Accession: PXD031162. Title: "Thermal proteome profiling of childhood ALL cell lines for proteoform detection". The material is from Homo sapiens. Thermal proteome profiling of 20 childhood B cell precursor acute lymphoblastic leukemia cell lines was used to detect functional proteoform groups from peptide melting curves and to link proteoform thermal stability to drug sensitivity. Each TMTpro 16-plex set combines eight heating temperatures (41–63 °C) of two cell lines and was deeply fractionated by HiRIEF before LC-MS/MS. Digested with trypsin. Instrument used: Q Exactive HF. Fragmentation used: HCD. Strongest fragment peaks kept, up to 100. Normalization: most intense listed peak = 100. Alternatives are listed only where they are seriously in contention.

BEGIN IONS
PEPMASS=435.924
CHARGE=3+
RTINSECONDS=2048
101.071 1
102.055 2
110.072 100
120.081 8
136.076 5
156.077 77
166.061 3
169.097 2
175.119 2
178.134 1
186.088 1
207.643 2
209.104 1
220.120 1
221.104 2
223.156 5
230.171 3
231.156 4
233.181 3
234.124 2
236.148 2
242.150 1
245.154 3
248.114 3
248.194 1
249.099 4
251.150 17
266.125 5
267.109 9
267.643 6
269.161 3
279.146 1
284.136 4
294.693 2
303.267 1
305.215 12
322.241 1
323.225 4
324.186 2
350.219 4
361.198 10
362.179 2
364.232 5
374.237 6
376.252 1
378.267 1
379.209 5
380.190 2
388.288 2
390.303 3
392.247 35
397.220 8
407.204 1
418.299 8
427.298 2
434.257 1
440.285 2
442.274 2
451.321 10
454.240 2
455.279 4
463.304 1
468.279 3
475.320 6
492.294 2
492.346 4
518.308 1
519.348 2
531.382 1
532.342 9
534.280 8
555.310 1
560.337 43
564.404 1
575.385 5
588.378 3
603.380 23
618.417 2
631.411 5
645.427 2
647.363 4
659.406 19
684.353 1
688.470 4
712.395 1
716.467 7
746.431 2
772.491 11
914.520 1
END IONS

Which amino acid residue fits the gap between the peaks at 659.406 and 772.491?
Observed difference: 113.085. Matching residue: leucine or isoleucine (L/I). Residue mass: 113.084.

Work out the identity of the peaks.
101.071 → imm(Q)
110.072 → imm(H)
156.077 → y1+
169.097 → internal PA
223.156 → internal LH-CO
242.150 → internal LQ
251.150 → internal LH
266.125 → y2-H2O+
267.109 → y2-NH3+
267.643 → y4++
284.136 → y2+
305.215 → tag ion
324.186 → y5++
350.219 → internal VLH
364.232 → internal LHL
379.209 → y3-H2O+
380.190 → y3-NH3+
392.247 → b1+
397.220 → y3+
455.279 → b6++
463.304 → internal VLHL
492.294 → internal LHLQ
518.308 → internal PAVLH
532.342 → a3+
534.280 → y4+
560.337 → b3+
631.411 → a4+
647.363 → y5+
659.406 → b4+
746.431 → y6+
772.491 → b5+
914.520 → y8+

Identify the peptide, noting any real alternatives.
{"(tmtpro)-SPAVLHLQH": "99%"}

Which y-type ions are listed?
y1, y2, y3, y4, y5, y6 and y8.

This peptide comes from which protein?
Phosphatidylinositol 3,4,5-trisphosphate 5-phosphatase 1 (INPP5D, Q92835), residues 1147 to 1155.

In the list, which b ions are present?
b1, b3, b4, b5 and b6.